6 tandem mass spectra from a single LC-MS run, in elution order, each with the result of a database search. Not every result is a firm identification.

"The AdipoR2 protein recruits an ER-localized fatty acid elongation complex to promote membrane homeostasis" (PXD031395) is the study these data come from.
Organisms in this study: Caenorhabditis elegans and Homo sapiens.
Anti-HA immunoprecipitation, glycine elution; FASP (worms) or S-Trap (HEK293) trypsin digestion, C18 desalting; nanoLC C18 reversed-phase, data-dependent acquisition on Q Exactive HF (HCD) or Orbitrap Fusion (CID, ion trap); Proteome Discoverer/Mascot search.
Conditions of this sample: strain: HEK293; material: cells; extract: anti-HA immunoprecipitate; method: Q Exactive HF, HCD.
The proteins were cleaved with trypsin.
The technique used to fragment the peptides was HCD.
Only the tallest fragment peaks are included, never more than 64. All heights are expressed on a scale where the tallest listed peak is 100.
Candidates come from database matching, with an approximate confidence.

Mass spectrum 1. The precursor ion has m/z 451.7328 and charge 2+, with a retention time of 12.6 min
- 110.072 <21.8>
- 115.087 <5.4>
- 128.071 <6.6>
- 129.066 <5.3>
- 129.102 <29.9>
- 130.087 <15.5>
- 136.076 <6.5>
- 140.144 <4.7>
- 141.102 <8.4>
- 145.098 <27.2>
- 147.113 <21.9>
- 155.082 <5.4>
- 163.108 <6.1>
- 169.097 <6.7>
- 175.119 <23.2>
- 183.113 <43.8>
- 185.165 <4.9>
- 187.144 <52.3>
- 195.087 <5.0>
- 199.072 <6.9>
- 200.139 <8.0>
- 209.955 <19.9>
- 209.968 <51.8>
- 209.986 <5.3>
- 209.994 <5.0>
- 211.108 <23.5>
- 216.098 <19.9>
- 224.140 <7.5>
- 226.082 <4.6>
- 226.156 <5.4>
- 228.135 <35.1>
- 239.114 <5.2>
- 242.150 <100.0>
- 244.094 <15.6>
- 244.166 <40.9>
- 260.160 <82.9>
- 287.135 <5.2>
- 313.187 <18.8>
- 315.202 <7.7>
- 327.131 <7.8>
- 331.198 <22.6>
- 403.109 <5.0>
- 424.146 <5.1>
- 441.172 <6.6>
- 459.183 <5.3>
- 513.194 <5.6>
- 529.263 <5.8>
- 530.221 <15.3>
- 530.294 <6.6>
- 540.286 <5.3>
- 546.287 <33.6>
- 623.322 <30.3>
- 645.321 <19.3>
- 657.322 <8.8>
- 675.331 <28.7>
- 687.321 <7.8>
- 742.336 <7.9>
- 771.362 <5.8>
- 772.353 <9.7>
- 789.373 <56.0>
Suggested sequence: LNESQAP[Oxidation]K
Reliability: 70%
Marked peaks:
y1-H2O: 129.102
y1-NH3: 130.087
y1: 147.113
a2: 200.139
b2-NH3: 211.108
b2: 228.135
y2-H2O: 242.150
y2: 260.160
internal SQA: 287.135
y3-H2O: 313.187
y3: 331.198
internal NESQ: 459.183
y5-NH3: 529.263
y5: 546.287
y6-H2O: 657.322
y6: 675.331
y7-H2O: 771.362
y7-NH3: 772.353
y7: 789.373

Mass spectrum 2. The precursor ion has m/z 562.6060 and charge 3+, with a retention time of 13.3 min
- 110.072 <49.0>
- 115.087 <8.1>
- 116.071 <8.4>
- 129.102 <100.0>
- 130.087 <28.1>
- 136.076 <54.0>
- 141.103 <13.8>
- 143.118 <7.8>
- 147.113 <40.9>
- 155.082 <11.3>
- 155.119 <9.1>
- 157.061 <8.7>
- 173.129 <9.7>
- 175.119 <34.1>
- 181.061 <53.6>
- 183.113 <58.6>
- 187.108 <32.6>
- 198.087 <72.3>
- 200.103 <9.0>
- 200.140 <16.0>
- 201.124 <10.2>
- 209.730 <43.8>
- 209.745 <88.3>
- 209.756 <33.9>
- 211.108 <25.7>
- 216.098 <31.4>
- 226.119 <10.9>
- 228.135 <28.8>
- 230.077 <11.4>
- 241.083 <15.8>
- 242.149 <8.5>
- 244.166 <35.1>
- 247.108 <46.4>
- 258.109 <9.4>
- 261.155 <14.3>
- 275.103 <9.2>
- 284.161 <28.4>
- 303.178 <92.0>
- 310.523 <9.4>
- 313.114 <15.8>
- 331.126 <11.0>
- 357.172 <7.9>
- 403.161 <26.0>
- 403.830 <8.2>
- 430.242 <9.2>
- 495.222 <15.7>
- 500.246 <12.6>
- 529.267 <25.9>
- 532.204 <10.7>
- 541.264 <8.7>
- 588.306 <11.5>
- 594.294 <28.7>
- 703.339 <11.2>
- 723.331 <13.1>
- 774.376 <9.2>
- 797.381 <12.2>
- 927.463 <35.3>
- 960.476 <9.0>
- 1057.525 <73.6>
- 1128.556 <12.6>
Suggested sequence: LNDSQAPK[Carboxymethyl]ADAQQNK
Reliability: 75%
Marked peaks:
y1-H2O: 129.102
y1-NH3: 130.087
y1: 147.113
a2: 200.140
b2-NH3: 211.108
b2: 228.135
internal ADA: 258.109
y2: 261.155
internal DSQ-H2O: 313.114
internal DSQ: 331.126
y4-NH3: 500.246
y9²⁺: 529.267
internal PK[Carboxymethyl]ADA: 541.264
y5: 588.306
y6: 703.339
y7: 774.376
y8: 960.476
y9: 1057.525
y10: 1128.556

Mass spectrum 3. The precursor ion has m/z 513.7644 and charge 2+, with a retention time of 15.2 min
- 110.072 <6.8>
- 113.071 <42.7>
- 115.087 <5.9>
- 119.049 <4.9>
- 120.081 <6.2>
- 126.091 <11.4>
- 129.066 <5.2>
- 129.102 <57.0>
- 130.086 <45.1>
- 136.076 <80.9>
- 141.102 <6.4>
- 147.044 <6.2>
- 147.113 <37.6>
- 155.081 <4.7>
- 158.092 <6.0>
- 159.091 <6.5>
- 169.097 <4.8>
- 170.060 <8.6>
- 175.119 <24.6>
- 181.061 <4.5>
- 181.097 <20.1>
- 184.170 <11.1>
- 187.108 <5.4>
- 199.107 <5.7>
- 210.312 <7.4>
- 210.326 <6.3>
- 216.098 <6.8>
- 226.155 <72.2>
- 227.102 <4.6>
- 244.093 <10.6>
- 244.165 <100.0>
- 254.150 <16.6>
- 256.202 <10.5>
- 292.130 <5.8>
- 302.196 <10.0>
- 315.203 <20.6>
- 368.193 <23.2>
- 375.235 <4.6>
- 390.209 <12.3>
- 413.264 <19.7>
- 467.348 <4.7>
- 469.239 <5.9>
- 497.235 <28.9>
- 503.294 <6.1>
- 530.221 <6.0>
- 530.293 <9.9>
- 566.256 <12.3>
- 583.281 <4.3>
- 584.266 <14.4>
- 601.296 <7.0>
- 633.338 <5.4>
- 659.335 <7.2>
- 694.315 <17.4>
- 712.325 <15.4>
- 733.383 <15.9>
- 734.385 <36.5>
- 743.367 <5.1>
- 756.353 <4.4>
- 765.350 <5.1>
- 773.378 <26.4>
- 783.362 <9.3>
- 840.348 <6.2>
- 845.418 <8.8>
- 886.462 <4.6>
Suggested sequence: KM[Dioxidation]YEKAPK
Reliability: 80%
Marked peaks:
y1-H2O: 129.102
y1-NH3: 130.086
imm(Y): 136.076
y1: 147.113
y2-H2O: 226.155
y2: 244.165
b2: 292.130
y3: 315.203
b5-H2O: 694.315
b5: 712.325
b6-H2O: 765.350
b6: 783.362

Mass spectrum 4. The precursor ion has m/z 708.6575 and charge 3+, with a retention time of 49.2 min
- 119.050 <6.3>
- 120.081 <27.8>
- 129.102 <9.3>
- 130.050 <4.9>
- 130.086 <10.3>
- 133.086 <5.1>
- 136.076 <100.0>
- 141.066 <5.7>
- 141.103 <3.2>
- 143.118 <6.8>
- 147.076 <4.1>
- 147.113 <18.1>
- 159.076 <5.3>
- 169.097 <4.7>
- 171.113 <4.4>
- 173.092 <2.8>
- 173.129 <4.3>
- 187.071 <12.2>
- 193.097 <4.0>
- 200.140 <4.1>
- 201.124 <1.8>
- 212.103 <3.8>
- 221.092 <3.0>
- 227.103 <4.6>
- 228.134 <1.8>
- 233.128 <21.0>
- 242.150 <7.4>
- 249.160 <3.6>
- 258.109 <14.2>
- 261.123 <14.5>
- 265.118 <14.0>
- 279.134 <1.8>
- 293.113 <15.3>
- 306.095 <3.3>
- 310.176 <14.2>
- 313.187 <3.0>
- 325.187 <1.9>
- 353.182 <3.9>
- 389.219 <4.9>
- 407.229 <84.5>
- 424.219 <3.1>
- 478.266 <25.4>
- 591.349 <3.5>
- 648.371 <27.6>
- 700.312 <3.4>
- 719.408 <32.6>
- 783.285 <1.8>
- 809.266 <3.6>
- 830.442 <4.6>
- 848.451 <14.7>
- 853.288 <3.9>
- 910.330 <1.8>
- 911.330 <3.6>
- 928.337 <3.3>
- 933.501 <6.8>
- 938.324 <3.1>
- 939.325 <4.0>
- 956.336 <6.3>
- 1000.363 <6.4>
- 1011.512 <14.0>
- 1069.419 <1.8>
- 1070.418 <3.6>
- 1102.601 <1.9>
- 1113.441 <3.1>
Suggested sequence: ADAVTLDGGFIYEAGLAPYK + an iron(III) ion in place of three protons (+52.911 Da) (site open)
Reliability: 90%
Marked peaks:
imm(F): 120.081
y1-H2O: 129.102
y1-NH3: 130.086
imm(Y): 136.076
internal AP-CO: 141.103
internal AV-CO: 143.118
y2-NH3²⁺: 147.076
y1: 147.113
a2: 159.076
internal AP: 169.097
internal AV: 171.113
internal VT-CO: 173.129
b2: 187.071
internal VT: 201.124
internal PY-CO: 233.128
internal AGL: 242.150
b3: 258.109
internal PY: 261.123
internal YE-CO: 265.118
internal YE: 293.113
y2: 310.176
internal AGLA: 313.187
y3-H2O: 389.219
y3: 407.229
internal FIY: 424.219
y4: 478.266
y5: 591.349
y6: 648.371
y7: 719.408
y8-H2O: 830.442
y8: 848.451
b9: 853.288
b10: 1000.363
y9: 1011.512
b11: 1113.441

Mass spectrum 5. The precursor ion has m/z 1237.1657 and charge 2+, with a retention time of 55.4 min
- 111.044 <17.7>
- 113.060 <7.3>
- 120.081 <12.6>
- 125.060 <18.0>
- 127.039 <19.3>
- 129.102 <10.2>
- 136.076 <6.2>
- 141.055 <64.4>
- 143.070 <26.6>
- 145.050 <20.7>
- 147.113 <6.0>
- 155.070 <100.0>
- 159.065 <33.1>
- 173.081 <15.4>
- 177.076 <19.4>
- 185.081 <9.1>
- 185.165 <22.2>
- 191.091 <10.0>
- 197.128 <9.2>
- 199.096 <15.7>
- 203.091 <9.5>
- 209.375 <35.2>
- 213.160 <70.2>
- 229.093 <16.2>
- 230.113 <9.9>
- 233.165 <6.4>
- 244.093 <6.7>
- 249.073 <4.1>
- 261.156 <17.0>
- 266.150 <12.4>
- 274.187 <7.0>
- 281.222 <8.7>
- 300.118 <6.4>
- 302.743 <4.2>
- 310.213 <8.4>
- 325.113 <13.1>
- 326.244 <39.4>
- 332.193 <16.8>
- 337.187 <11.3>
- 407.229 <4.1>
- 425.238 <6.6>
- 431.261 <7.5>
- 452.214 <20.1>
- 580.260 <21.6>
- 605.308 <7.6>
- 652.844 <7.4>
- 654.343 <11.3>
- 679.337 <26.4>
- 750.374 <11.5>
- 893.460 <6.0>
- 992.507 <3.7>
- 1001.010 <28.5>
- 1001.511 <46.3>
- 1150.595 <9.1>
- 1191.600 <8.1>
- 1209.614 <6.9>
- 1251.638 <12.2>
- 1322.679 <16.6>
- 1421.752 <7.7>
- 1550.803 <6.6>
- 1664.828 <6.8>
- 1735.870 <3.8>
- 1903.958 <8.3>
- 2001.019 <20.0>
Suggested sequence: VLIFPPAADQVATGTVTIVC[Methylthio]VANK
Reliability: 99%
Modified residues: methylthio (MMTS) blocking on C20; Matched intensity: 42%
Marked peaks:
imm(F): 120.081
y1-H2O: 129.102
y1: 147.113
a2: 185.165
b2: 213.160
internal ATG: 230.113
y2: 261.156
internal PPA: 266.150
b3: 326.244
y3: 332.193
internal PPAA: 337.187
y4: 431.261
internal PPAAD: 452.214
y5: 580.260
y13-H2O²⁺: 652.844
y8: 893.460
y20²⁺: 1001.010
y20²⁺+i: 1001.511
y11: 1150.595
y12: 1251.638
y13: 1322.679
y14: 1421.752
y16: 1664.828
y17: 1735.870
y19: 1903.958
y20: 2001.019

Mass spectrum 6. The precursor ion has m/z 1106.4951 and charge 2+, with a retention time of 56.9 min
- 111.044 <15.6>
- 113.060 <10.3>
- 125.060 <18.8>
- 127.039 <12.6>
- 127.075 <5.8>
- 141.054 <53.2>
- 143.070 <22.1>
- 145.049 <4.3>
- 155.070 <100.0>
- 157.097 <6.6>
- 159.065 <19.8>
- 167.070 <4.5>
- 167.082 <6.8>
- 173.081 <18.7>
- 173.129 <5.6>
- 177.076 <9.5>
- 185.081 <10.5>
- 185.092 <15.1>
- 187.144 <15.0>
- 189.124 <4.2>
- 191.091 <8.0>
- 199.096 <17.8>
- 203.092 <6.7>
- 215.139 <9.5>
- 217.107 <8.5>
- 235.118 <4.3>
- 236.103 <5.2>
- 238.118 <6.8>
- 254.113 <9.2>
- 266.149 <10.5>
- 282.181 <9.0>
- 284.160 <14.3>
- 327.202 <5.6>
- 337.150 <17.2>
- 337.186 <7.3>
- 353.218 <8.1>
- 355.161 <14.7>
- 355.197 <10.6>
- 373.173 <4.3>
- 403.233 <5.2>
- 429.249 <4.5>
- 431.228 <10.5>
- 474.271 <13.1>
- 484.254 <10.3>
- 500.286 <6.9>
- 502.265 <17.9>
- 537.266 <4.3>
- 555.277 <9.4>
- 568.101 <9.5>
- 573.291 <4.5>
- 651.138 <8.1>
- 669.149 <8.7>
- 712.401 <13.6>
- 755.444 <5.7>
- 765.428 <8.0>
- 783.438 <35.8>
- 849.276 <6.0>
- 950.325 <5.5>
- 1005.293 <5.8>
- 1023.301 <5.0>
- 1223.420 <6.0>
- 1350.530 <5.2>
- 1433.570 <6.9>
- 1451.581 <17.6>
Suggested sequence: APSVFPLAPC[Methylthio]C[Methylthio]GDTPSSTVTLG
Reliability: 90%
Modified residues: methylthio (MMTS) blocking on C10 and methylthio (MMTS) blocking on C11; Matched intensity: 22%
Marked peaks:
y2: 189.124
b3-H2O: 238.118
a4: 327.202
b4-H2O: 337.186
b4: 355.197
a5: 474.271
b5-H2O: 484.254
b5: 502.265
b7: 712.401
a8: 755.444
b8-H2O: 765.428
b8: 783.438
b13: 1350.530
b14-H2O: 1433.570
b14: 1451.581